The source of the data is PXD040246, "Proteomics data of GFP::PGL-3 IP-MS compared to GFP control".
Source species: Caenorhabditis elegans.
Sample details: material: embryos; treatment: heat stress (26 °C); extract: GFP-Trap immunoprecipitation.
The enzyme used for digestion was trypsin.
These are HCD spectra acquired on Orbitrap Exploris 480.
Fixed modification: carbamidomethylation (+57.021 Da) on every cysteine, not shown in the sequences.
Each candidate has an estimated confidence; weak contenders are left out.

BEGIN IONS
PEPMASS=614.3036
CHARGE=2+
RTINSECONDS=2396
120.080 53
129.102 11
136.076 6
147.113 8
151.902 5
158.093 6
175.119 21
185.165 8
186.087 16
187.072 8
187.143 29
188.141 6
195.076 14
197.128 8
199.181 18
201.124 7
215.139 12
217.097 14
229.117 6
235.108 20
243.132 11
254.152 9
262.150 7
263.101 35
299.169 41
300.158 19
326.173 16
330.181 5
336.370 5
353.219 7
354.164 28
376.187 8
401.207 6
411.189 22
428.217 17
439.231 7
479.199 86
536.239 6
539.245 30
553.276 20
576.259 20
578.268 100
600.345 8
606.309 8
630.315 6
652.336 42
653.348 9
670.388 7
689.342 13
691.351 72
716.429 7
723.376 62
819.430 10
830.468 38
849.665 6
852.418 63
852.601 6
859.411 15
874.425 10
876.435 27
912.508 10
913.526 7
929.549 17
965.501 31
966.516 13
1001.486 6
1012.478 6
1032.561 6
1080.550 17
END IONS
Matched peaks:
y1 +R 175.12
y3 +TY 439.23
y4 +N 553.28
y5 +V 652.34
y6 +A 723.38
y7 +E 852.42
y8 +I 965.50
y9 +D 1080.55
b2 +FD 263.10
b3 +I 376.19
b5 +EA 576.26
y1-17 158.09
y4-17 536.24
a2 235.11
imm. F 120.08
imm. Y 136.08
Putative peptide: FDIEAVNTYR (confident)
PTMs: none; Formula: C55H82N14O18; Calculated mass: 1226.5932 Da; Intensity explained: 32%; Protein: 6-phosphofructo-2-kinase domain-containing protein (pfkb-1.1, Q9N590); Position in protein: 437-446; Observed mass: 1226.593 Da